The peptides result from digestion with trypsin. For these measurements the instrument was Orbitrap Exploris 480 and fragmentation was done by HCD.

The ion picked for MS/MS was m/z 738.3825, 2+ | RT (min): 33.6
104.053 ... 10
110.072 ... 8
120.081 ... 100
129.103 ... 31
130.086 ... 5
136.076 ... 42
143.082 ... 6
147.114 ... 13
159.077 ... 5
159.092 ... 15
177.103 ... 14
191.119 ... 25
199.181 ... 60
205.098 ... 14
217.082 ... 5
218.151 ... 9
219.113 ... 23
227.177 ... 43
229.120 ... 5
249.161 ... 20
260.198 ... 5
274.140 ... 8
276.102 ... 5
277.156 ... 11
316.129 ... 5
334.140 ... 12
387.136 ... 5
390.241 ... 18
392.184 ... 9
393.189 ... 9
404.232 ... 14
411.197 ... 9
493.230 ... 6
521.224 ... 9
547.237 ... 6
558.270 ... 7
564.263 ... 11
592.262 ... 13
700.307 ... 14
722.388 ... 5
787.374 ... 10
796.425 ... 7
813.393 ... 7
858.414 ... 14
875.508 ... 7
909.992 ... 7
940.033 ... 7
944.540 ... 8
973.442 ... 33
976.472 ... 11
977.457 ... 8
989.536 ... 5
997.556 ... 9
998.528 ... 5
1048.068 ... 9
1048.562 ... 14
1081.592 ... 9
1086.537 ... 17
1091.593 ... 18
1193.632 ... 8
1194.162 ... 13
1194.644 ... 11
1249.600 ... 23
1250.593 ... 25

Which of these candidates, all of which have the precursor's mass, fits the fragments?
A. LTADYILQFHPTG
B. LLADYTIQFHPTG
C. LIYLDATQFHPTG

Answer: C
The b and y ions that match come to 4 for A, 5 for B and 10 for C.

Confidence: 0.99
Interpreted peaks:
274.140 y3
411.197 y4
558.270 y5
787.374 y7
858.414 y8
973.442 y9
1086.537 y10
1249.600 y11
227.177 b2
390.241 b3
159.077 y2-H2O
393.189 y4-H2O
199.181 a2
229.120 int. LD
249.161 int. IY-CO
277.156 int. IY
392.184 int. YLD
110.072 imm(H)
120.081 imm(F)
136.076 imm(Y)
1250.593 y11 isotope